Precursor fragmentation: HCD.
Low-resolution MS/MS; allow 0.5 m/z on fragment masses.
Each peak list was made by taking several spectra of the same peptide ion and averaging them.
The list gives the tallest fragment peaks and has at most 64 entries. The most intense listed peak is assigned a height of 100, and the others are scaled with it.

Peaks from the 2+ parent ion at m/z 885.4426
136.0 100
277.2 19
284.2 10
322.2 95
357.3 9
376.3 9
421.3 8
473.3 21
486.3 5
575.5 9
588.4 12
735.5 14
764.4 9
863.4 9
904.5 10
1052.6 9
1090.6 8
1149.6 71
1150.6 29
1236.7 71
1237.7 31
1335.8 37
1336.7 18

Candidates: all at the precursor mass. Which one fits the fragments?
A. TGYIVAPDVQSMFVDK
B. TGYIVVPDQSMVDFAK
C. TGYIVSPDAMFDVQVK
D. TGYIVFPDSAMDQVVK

C, sequence TGYIVSPDAMFDVQVK. Per candidate, the matched b and y ions number 3 for A, 3 for B, 10 for C and 5 for D.

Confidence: almost certain
Assigned peaks: 136.0 Imm-Y | 322.2 b3 | 357.3 y3-17 | 473.3 y4 | 575.5 y10^2 | 588.4 y5 | 735.5 y6 | 904.5 b9 | 1052.6 y9 | 1149.6 y10 | 1150.6 y10 iso1 | 1236.7 y11 | 1237.7 y11 iso1 | 1335.8 y12 | 1336.7 y12 iso1